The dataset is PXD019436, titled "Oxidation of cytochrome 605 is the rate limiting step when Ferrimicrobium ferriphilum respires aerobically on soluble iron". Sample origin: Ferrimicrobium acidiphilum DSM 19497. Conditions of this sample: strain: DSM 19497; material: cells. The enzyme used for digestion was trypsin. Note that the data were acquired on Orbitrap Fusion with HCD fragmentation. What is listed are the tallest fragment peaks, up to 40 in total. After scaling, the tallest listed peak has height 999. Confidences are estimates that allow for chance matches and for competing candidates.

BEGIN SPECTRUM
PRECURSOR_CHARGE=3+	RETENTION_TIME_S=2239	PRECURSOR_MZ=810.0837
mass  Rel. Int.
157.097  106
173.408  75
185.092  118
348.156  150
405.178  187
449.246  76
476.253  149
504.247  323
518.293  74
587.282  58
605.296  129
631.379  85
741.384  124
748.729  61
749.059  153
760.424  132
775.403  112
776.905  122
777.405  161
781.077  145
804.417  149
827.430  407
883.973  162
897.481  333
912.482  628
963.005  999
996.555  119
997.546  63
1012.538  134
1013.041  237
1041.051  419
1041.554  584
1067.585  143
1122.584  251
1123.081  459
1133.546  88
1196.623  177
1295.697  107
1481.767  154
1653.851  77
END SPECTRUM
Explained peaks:
963.005,y18²⁺
912.482,y17²⁺
1041.554,y20²⁺+i
1123.081,y21²⁺+i
1041.051,y20²⁺
827.430,y15²⁺
897.481,y7
504.247,b5
1122.584,y21²⁺
1013.041,y19²⁺+i
405.178,b4
1196.623,y10
883.973,y16²⁺
777.405,y14²⁺+i
1481.767,y13
749.059,y21³⁺+i
348.156,b3
476.253,a5
804.417,precursor-NH3³⁺
781.077,y22³⁺
1067.585,y9
1012.538,y19²⁺
760.424,y6
605.296,b6
741.384,y13²⁺
776.905,y14²⁺
996.555,y8
185.092,b2
775.403,b8
1295.697,y11
157.097,a2
1133.546,b12
631.379,y5
1653.851,y15
449.246,y7²⁺
518.293,y4
748.729,y21³⁺
587.282,b6-H2O
Peptide: SPYGVTGITAGEVEAVHEITLER (very high, 99%)
PTMs: none; Formula: C106H170N28O37; Explained intensity: 98%; Backbone bonds with an ion: 18 of 22; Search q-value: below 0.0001; Protein match: LarA-like N-terminal domain-containing protein (FEAC_14380, A0A0D8FUL5); Protein positions: 312-334; Protein's organism: Ferrimicrobium acidiphilum; Measured neutral mass: 2427.229 Da; Order taken from the database: G11-E12, T20-R23